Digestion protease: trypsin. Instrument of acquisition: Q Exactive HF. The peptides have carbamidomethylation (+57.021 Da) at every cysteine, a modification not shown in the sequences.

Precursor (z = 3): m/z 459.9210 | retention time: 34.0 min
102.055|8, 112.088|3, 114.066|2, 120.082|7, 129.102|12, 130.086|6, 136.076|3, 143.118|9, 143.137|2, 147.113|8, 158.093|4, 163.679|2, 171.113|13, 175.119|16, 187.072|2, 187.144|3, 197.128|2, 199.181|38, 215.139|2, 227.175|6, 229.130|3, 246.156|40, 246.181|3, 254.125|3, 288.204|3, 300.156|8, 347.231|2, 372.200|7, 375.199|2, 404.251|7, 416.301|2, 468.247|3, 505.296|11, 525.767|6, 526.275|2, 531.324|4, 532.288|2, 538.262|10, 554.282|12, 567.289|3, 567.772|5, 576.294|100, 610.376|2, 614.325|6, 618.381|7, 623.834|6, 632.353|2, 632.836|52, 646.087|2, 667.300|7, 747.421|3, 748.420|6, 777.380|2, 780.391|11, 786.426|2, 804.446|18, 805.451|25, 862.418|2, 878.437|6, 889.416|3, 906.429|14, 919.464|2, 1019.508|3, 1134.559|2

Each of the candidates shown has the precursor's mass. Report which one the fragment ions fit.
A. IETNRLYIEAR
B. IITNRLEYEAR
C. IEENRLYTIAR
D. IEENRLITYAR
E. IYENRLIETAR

Chosen: B (IITNRLEYEAR).

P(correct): 0.99
Identified fragments:
ion	m/z
Imm-E	102.055
Imm-R-NH3	112.088
Imm-Y	136.076
y1-NH3	158.093
y1	175.119
internal IT-CO	187.144
internal IT-H2O	197.128
a2	199.181
internal IT	215.139
b2	227.175
y2-NH3	229.130
y2	246.156
internal TNR	372.200
y3	375.199
y8++	525.767
y4	538.262
y9-H2O++	567.289
y9++	576.294
y10-H2O++	623.834
y10++	632.836
y5	667.300
y6	780.391
y7-NH3	919.464
y9-NH3	1134.559